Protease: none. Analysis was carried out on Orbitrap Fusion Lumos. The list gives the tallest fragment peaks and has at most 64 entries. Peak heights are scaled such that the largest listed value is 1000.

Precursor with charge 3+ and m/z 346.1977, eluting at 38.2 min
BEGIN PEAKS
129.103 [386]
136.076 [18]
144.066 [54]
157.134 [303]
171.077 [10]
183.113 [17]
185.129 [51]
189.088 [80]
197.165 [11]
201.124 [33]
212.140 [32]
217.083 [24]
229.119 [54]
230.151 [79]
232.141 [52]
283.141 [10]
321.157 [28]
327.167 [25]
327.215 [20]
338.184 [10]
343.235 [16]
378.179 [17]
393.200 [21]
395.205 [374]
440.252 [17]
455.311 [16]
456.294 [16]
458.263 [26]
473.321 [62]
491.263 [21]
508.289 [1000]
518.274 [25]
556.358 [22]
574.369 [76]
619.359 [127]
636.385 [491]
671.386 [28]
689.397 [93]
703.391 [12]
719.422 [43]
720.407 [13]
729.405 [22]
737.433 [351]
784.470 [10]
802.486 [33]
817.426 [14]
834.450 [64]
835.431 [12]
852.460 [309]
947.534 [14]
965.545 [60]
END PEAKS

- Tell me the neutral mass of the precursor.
  1035.571 Da; that is (m/z − 1.00728) times 3.

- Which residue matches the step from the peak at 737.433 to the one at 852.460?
  The step is 115.027; aspartate (D) has residue mass 115.027 and matches it.

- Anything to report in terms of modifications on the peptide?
  No.

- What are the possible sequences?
    ALDTKIGRY, probability 99%

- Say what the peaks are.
  imm(Y) at 136.08; a2 at 157.13; b2 at 185.13; internal-DT-CO at 189.09; internal-LD-CO at 201.12; internal-TK-H2O at 212.14; internal-DT at 217.08; internal-LD at 229.12; internal-TK at 230.15; y2-NH3 at 321.16; internal-IGR at 327.22; y2 at 338.18; internal-TKI at 343.24; y3-NH3 at 378.18; y3 at 395.21; internal-KIGR at 455.31; internal-LDTK at 458.26; y4-NH3 at 491.26; y4 at 508.29; y5-NH3 at 619.36; y5 at 636.39; y6-H2O at 719.42; y6-NH3 at 720.41; y6 at 737.43; y7-H2O at 834.45; y7-NH3 at 835.43; y7 at 852.46; y8-H2O at 947.53; y8 at 965.55

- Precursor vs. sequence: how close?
  Error in ppm: 0.0 (calculated m/z 346.1977).